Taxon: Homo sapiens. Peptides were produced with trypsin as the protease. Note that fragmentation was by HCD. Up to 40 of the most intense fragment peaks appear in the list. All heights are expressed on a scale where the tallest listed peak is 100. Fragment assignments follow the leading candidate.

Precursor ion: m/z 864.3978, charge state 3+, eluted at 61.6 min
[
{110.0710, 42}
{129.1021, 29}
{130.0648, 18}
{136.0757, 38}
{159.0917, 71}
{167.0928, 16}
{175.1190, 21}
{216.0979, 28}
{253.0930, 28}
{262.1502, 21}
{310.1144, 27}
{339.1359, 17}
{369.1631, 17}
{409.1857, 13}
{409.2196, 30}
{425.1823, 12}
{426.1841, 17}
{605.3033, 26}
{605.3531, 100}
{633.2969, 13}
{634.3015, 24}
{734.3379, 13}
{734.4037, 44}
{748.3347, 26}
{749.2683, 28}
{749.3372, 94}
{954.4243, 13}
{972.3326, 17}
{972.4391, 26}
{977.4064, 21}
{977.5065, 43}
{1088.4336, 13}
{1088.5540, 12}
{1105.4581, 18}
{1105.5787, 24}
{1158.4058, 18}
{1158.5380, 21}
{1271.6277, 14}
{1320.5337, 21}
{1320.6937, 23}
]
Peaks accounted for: 159.09 imm(W) | 136.08 imm(Y) | 409.22 y3+ | 175.12 y1+ | 262.15 y2+
Ranked matches:
1) KYEM[Oxidation]TSDTWLSQQNEEPVFSR	60%
Precursor neutral mass: 2590.172 Da